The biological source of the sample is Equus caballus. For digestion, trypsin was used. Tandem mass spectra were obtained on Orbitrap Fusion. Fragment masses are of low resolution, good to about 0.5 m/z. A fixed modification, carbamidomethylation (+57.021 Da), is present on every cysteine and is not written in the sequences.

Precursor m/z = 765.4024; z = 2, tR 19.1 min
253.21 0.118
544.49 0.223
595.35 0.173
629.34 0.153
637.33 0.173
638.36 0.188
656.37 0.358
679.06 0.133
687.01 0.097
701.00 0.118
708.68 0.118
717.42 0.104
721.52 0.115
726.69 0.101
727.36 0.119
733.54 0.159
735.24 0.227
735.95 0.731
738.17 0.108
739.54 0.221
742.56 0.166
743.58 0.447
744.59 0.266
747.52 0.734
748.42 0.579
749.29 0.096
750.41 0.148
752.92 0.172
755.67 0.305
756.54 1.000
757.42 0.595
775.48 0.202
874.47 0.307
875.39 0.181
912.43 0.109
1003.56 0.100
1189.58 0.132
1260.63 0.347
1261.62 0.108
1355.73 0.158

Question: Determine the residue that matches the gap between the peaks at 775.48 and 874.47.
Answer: Peak-to-peak difference 98.99; matches valine (V), residue mass 99.07.

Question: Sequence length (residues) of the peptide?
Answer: The peptide is 12 residues long.

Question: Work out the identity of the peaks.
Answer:
- y6, 775.48
- y7 +V, 874.47
- y8 +E, 1003.56
- y9 +W, 1189.58
- y9^2, 595.35
- y10 +A, 1260.63
- b5, 656.37
- b11, 1355.73
- b2-NH3, 253.21
- y5 or b5-H2O, 638.36
- prec-H2O^2, 756.54
- y7 isotope, 875.39
- y10 isotope, 1261.62

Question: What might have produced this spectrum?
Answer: IRAWEVHTSFQR
Assignment confidence: 99%
Alternative assignments: -

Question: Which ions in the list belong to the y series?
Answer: y6, y7, y8, y9 and y10.

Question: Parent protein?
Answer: Uterine serpin (D5SHI5), residues 111 to 122; it is shared, with other genes numbering 3.

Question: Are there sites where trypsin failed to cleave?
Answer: 1, namely after R2.

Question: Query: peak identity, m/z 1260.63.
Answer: The m/z 1260.63 peak is y10, meaning the last 10 residues (AWEVHTSFQR), charge 1+.